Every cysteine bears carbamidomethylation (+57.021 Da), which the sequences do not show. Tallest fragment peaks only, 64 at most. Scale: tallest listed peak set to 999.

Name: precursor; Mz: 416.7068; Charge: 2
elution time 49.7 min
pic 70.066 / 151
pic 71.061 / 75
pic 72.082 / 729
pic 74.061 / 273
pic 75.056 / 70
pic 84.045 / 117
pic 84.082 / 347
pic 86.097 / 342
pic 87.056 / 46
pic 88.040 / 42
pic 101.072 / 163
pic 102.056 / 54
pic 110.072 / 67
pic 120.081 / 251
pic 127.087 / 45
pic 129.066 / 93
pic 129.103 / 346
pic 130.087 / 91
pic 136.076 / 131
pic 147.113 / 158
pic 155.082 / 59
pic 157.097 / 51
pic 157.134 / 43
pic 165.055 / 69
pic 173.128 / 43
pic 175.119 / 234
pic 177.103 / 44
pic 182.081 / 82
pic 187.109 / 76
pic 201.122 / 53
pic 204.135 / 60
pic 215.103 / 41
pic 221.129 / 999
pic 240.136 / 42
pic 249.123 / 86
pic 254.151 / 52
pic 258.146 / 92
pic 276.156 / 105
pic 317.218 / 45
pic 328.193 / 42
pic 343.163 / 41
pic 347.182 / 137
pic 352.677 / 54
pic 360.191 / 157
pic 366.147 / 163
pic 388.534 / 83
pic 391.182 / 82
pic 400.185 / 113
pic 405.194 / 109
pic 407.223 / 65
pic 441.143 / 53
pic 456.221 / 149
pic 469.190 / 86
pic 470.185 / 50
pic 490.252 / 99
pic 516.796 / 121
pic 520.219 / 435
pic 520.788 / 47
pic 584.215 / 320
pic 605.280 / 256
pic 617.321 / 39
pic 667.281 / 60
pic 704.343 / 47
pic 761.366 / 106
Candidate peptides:
#1 AGVDVDEK: secure
Elemental formula: C34H57N9O15; Calculated mass: 831.3974 Da; Error: +2.0 ppm; Intensity explained: 34%; Cleavages seen: 7 of 7; Observed mass: 831.399 Da
Fragment matches: 72.082 = imm. V, 84.045 = imm. E-H2O, 84.082 = imm. K-NH3, 88.040 = imm. D, 101.072 = a2+, 102.056 = imm. E, 129.066 = b2+, 129.103 = y1-H2O+, 130.087 = y1-NH3+, 147.113 = y1+, 258.146 = y2-H2O+, 276.156 = y2+, 343.163 = b4+, 352.677 = y6++, 391.182 = y3+, 490.252 = y4+, 605.280 = y5+, 704.343 = y6+, 761.366 = y7+

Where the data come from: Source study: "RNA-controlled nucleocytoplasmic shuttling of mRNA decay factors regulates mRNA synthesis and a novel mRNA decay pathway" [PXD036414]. The sample comes from Saccharomyces cerevisiae. Conditions of this sample: treatment: anti-FLAG pull-down (bait Xrn1-FLAG); extract: SDS-PAGE in-gel tryptic digest. Cleavage enzyme: trypsin. Recorded with HCD fragmentation (instrument: Q Exactive).